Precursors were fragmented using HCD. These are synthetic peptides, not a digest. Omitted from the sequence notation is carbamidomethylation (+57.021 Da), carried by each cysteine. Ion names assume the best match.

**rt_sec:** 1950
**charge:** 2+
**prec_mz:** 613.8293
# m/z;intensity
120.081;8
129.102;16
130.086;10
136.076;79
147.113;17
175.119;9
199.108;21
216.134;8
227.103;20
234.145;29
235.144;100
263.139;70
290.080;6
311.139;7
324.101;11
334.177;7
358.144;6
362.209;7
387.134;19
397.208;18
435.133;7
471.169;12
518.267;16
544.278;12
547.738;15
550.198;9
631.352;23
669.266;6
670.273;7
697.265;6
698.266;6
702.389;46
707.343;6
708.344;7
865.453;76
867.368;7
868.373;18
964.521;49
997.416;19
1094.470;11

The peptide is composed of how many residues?
Number of residues: 10.

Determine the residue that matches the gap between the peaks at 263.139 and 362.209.
The gap comes to 99.070. The residue that fits is valine (V), residue mass 99.068.

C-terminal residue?
The residue is arginine (R).

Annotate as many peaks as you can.
175.119 y1, 518.267 y4, 631.352 y5, 702.389 y6, 865.453 y7, 964.521 y8, 263.139 b2, 362.209 b3, 235.144 a2, 334.177 internal-VYA, 136.076 imm. Y

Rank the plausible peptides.
* VYVYALNQTR - secure
Probable co-eluting peptide: MPECYFYSK (2+), giving 147.113 y1, 234.145 y2, 358.144 b3, 397.208 y3, 544.278 y4, 707.343 y5, 867.368 y6